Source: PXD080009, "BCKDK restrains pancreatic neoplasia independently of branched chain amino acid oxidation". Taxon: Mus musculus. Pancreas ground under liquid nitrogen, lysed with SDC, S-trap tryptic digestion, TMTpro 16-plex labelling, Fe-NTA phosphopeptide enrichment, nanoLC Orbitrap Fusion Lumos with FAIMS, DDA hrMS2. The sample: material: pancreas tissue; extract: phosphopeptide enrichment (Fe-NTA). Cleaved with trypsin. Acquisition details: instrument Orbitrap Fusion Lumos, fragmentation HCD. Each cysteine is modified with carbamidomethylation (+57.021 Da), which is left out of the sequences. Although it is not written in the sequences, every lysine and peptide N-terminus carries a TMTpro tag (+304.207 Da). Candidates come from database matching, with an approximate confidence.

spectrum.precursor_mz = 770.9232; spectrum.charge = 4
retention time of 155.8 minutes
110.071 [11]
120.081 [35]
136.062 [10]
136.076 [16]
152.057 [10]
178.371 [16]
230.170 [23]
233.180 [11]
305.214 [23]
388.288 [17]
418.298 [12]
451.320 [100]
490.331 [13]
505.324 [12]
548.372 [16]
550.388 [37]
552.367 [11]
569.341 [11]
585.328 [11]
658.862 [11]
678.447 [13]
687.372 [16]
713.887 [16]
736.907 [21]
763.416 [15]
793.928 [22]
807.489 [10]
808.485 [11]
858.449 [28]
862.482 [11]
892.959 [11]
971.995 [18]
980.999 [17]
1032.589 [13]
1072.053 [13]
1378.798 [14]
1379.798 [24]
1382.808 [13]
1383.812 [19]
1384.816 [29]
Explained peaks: 110.071 immonium H | 120.081 immonium F | 305.214 tag ion | 451.320 y(1) | 550.388 y(2) | 585.328 b(8)(2+) | 658.862 b(9)(2+) | 678.447 y(3) | 687.372 b(10)(2+) | 736.907 b(11)(2+) | 763.416 b(4) | 793.928 b(12)(2+) | 807.489 y(4) | 858.449 b(13)(2+) | 862.482 b(5) | 892.959 b(14)-H2O(2+) | 971.995 b(16)-H2O(2+) | 980.999 b(16)(2+) | 1032.589 b(7) | 1072.053 b(18)-H2O(2+)
First choice: TVEEVLGHFGVNESTGLSLEQVK
Estimated confidence: 99%
Mods: only the fixed ones | Elemental formula: C124[13C]14H224N30[15N]4O44 | Monoisotopic mass: 3079.6687 Da | Precursor error: -1.6 ppm | Bonds covered: 14 of 22 | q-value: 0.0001 | Protein match: Sarcoplasmic/endoplasmic reticulum calcium ATPase 2 (Atp2a2, O55143) | Protein positions: 8-30 | Taxon: Mus musculus